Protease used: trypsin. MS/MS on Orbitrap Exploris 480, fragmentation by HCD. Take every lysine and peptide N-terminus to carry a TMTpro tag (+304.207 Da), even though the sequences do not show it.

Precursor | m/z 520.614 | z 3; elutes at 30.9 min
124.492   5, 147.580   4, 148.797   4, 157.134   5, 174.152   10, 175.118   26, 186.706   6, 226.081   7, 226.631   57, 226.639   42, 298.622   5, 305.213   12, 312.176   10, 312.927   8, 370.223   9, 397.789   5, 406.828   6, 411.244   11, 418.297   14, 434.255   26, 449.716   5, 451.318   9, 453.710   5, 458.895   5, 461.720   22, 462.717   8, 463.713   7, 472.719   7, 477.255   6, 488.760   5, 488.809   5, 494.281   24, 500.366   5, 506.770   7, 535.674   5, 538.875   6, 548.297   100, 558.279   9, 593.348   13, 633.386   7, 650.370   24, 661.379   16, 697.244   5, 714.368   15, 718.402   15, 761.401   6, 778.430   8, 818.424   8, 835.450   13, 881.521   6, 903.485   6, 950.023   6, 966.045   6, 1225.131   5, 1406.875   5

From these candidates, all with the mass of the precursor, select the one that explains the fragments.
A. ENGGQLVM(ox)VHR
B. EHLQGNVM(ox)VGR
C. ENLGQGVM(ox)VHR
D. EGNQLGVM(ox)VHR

C, peptide ENLGQGVM(ox)VHR. Count the b and y ions that match: 8 for A, 2 for B, 11 for C and 7 for D.

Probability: 0.99
Ion assignments: [(175.118, "y1"), (312.176, "y2"), (411.244, "y3"), (558.279, "y4"), (714.368, "y6"), (506.770, "y9++"), (434.255, "b1"), (548.297, "b2"), (661.379, "b3"), (718.402, "b4"), (903.485, "b6"), (494.281, "y4-CH4SO"), (593.348, "y5-CH4SO"), (650.370, "y6-CH4SO"), (778.430, "y7-CH4SO"), (835.450, "y8-CH4SO"), (633.386, "a3"), (305.213, "whole tag")]